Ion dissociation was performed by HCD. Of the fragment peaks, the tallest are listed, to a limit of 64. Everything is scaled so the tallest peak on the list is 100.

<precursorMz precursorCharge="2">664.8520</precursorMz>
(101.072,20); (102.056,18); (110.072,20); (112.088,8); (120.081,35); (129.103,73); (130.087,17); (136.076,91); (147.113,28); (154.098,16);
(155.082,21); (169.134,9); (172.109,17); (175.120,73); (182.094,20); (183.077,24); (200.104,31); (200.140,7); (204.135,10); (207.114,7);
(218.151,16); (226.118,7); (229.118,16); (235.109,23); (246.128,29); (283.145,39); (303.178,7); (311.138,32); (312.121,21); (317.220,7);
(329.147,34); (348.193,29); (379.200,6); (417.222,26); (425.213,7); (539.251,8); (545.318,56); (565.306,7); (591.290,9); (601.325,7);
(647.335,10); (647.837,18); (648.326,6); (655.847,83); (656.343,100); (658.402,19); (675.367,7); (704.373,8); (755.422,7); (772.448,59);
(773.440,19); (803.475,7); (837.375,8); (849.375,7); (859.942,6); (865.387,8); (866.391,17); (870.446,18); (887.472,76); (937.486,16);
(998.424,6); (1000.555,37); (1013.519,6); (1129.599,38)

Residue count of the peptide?
Residue count: 11.

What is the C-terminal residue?
The residue is arginine (R).

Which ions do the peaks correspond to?
y1 (175.120) | y2 (303.178) | y3 (417.222) | y4 (545.318) | y5 (658.402) | y6 (772.448) | y7 (887.472) | y8 (1000.555) | y9 (1129.599) | y9^2 (565.306) | b2 (200.104) | b3 (329.147) | y6-NH3 (755.422) | y7-NH3 (870.446) | b2-H2O (182.094) | b2-NH3 (183.077) | b3-H2O (311.138) | b3-NH3 (312.121) | b5-H2O (539.251) | a1 (101.072) | a2 (172.109) | precursor-H2O^2 (655.847) | precursor-NH3^2 (656.343) | internal ID (229.118) | imm. E (102.056) | imm. R-NH3 (112.088)

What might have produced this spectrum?
* QAEIDNIKNQR 99%

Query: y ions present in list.
y1, y2, y3, y4, y5, y6, y7, y8 and y9.

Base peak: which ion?
The ion observed at m/z 656.343 is precursor-NH3^2. It represents the whole peptide after loss of ammonia.

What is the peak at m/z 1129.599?
Peak at m/z 1129.599, assigned y9: the last 9 residues (EIDNIKNQR), charge 1+.